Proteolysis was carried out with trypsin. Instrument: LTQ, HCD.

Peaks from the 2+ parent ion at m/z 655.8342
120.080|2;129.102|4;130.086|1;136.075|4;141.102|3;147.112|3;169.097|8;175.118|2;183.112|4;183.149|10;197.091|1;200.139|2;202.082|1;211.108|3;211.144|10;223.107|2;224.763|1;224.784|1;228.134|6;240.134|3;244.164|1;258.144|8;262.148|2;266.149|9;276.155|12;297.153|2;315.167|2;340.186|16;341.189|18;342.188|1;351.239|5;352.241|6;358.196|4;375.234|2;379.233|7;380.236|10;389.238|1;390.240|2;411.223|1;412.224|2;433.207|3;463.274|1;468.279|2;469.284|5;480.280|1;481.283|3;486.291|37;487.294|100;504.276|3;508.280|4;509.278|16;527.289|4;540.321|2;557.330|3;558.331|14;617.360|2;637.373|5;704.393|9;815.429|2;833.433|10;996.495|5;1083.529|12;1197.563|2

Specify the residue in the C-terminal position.
Arginine, i.e. R.

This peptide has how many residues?
Length: 11 residues.

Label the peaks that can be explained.
175.118 = y1 | 262.148 = y2 | 375.234 = y3 | 504.276 = y4 | 617.360 = y5 | 704.393 = y6 | 833.433 = y7 | 996.495 = y8 | 1083.529 = y9 | 1197.563 = y10 | 228.134 = b2 | 315.167 = b3 | 815.429 = y7-18 | 211.108 = b2-17 | 297.153 = b3-18 | 200.139 = a2 | 136.075 = imm Y

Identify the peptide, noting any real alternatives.
1) LNSYESLELSR - secure, 99%

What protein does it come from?
Clathrin heavy chain 1 (CHC1, Q0WNJ6), residues 440 to 450 (other genes whose proteins hold it: 3).